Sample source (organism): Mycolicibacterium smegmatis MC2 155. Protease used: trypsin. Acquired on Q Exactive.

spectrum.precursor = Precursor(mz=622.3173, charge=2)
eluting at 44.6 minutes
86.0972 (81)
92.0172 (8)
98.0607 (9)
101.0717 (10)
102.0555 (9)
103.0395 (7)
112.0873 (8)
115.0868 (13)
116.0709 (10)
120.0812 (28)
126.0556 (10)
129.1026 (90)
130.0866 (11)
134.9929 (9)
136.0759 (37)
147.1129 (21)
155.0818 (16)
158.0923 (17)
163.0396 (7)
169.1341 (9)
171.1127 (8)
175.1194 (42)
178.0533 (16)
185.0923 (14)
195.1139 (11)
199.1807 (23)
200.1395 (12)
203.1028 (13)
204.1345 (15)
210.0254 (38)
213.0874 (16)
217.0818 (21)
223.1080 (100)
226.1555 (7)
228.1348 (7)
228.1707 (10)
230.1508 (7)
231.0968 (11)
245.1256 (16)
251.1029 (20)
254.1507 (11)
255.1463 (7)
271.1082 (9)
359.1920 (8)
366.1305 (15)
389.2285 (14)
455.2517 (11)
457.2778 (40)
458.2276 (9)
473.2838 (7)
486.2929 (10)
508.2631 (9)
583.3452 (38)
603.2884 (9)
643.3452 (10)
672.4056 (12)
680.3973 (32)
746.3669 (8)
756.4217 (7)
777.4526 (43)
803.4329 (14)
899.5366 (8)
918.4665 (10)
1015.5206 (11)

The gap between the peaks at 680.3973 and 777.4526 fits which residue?
The difference is 97.0553, which corresponds to proline (P), residue mass 97.0528.

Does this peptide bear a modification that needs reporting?
No, nothing to report.

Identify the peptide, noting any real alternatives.
1) SYDTPPPPIEK (confident, 99%)

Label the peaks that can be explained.
147.1129 → y1
486.2929 → y4
583.3452 → y5
680.3973 → y6
777.4526 → y7
389.2285 → y7++
251.1029 → b2
366.1305 → b3
129.1026 → y1-H2O
130.0866 → y1-NH3
223.1080 → a2
86.0972 → immonium L/I
102.0555 → immonium E
136.0759 → immonium Y

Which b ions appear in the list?
b2 and b3.

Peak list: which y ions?
y1, y4, y5, y6 and y7.

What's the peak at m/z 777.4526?
That's y7 at m/z 777.4526, in other words the last 7 residues (PPPPIEK), charge 1+.